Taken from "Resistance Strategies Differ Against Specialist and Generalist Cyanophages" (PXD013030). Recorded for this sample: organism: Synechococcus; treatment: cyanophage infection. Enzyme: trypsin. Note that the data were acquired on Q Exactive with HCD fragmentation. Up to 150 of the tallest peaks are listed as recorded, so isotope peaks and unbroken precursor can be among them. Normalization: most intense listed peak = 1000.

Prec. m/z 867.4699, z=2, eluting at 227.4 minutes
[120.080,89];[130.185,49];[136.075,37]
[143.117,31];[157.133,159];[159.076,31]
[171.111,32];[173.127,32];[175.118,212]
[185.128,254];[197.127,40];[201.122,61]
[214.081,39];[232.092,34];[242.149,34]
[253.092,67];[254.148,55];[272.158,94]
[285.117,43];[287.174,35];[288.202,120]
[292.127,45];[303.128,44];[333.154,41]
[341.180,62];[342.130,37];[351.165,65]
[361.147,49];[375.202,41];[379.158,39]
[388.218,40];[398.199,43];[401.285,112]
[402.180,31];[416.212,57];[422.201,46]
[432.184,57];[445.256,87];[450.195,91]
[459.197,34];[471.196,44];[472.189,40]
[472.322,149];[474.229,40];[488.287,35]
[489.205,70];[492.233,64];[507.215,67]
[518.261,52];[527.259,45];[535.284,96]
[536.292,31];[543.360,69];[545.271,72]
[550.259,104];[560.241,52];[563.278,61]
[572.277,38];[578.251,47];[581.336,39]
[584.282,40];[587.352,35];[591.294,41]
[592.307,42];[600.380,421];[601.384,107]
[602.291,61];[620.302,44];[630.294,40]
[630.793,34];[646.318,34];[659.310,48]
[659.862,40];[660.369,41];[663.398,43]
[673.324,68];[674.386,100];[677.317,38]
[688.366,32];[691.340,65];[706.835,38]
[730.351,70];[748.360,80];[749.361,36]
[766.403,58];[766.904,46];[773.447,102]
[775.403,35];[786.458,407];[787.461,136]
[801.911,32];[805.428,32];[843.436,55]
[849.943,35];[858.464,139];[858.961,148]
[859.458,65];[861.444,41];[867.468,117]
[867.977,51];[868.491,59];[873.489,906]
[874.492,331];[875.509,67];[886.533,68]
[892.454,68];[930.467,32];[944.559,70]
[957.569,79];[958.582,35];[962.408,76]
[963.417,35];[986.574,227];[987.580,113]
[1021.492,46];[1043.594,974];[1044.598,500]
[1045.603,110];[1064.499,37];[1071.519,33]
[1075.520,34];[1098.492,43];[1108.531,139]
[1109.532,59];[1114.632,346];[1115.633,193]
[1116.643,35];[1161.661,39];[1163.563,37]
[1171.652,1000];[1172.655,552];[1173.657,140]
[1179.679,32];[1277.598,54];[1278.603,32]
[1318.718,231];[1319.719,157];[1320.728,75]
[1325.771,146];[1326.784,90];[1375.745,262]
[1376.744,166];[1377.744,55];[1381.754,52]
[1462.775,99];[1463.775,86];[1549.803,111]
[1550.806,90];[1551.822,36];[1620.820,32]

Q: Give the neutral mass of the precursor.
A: By the relation M = (m/z − 1.00728) × 2, M is 1732.925 Da.

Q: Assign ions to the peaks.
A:
| m/z | ion |
|---|---|
| 175.118 | y1 +R |
| 288.202 | y2 +L |
| 401.285 | y3 +L |
| 472.322 | y4 +A |
| 543.360 | y5 +A |
| 600.380 | y6 +G |
| 786.458 | y7 +W |
| 873.489 | y8 +S |
| 986.574 | y9 +L |
| 1043.594 | y10 +G |
| 1114.632 | y11 +A |
| 1171.652 | y12 +G |
| 1318.718 | y13 +F |
| 659.862 | y13++ |
| 1375.745 | y14 +G |
| 1462.775 | y15 +S |
| 1549.803 | y16 +S |
| 775.403 | y16++ |
| 185.128 | b2 +IA |
| 272.158 | b3 +S |
| 416.212 | b5 +SG |
| 563.278 | b6 +F |
| 620.302 | b7 +G |
| 691.340 | b8 +A |
| 748.360 | b9 +G |
| 861.444 | b10 +L |
| 766.403 | y16-H2O++ |
| 254.148 | b3-H2O |
| 341.180 | b4-H2O |
| 398.199 | b5-H2O |
| 545.271 | b6-H2O |
| 602.291 | b7-H2O |
| 673.324 | b8-H2O |
| 730.351 | b9-H2O |
| 843.436 | b10-H2O |
| 930.467 | b11-H2O |
| 157.133 | a2 |
| 388.218 | a5 |
| 535.284 | a6 |
| 592.307 | a7 |
| 858.464 | p-H2O++ |
| 867.468 | p++ |
| 143.117 | int(GL-CO) |
| 159.076 | int(AS) |
| 171.111 | int(GL) |
| 173.127 | int(LS-CO) |
| 201.122 | int(LS) |
| 214.081 | int(SSG-H2O) |
| 232.092 | int(SSG) |
| 242.149 | int(AGL) |
| 292.127 | int(SGF) |
| 303.128 | int(ASSG) |
| 333.154 | int(GFGA) |
| 379.158 | int(SSGF) |
| 120.080 | immonium F |
| 536.292 | a6 iso1 |
| 601.384 | y6 iso1 |
| 660.369 | y13++ iso1 |
| 749.361 | b9 iso1 |
| 766.904 | y16-H2O++ iso1 |
| 787.461 | y7 iso1 |
| 858.961 | p-H2O++ iso1 |
| 859.458 | p-H2O++ iso2 |
| 874.492 | y8 iso1 |
| 987.580 | y9 iso1 |
| 1044.598 | y10 iso1 |
| 1045.603 | y10 iso2 |
| 1115.633 | y11 iso1 |
| 1116.643 | y11 iso2 |
| 1172.655 | y12 iso1 |
| 1173.657 | y12 iso2 |
| 1319.719 | y13 iso1 |
| 1320.728 | y13 iso2 |
| 1376.744 | y14 iso1 |
| 1377.744 | y14 iso2 |
| 1463.775 | y15 iso1 |
| 1550.806 | y16 iso1 |
| 1551.822 | y16 iso2 |

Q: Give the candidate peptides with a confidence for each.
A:
- IASSGFGAGLSWGAALLR - 0.99

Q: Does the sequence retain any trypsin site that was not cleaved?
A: No.

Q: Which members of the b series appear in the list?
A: b2, b3, b5, b6, b7, b8, b9 and b10.